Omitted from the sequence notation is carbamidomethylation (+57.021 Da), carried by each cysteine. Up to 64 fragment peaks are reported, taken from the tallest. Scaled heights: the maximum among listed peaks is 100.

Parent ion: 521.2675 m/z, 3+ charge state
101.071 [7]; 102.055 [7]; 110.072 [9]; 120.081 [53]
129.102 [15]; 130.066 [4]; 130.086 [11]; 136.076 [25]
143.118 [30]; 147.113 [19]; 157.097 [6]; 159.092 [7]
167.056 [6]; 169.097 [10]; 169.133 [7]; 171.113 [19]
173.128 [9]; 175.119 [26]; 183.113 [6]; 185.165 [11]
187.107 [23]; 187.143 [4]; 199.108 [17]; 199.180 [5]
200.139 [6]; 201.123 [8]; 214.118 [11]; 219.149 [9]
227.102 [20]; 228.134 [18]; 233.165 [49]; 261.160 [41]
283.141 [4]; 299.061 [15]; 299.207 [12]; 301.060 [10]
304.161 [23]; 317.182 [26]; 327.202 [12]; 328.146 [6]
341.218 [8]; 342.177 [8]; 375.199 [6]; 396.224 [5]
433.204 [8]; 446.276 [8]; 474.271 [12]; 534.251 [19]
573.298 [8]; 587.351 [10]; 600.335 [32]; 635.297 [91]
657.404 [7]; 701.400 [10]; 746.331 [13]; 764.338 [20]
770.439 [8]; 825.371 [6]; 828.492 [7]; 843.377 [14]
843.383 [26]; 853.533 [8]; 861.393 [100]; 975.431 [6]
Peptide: IFVGGLNPETTEER
How sure: firm
PTMs: none
Calculated mass: 1560.7784 Da
Error: +1.5 ppm
Cleavages seen: 10 of 13
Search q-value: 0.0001
Protein: Heterogeneous nuclear ribonucleoprotein A/B (hnrnpaba, Q6NYU8)
Protein's organism: Danio rerio
Measured neutral mass: 1560.781 Da
Fragment ions: 861.393 -> y7, 635.297 -> y5, 120.081 -> immonium F, 233.165 -> a2, 261.160 -> b2, 143.118 -> int GL-CO, 175.119 -> y1, 843.383 -> y7-H2O, 304.161 -> y2, 227.102 -> int PE, 764.338 -> y6, 171.113 -> int GL, 534.251 -> y4, 228.134 -> int LN, 199.108 -> int PE-CO, 129.102 -> int VG-CO, 746.331 -> y6-H2O, 474.271 -> b5, 327.202 -> int VGGL, 214.118 -> int VGG, 587.351 -> b6, 701.400 -> b7, 433.204 -> y3, 342.177 -> int GGLN, 446.276 -> a5, 102.055 -> immonium E, 157.097 -> int VG, 975.431 -> y8, 200.139 -> int LN-CO

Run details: The sample originates from Danio rerio. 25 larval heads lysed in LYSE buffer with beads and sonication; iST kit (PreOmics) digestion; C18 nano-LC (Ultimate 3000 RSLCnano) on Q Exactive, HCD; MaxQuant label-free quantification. The sample: material: larval heads. Protease used: trypsin. Data were collected on Q Exactive. Fragments with a clear isotope pattern were recalculated as singly charged ions.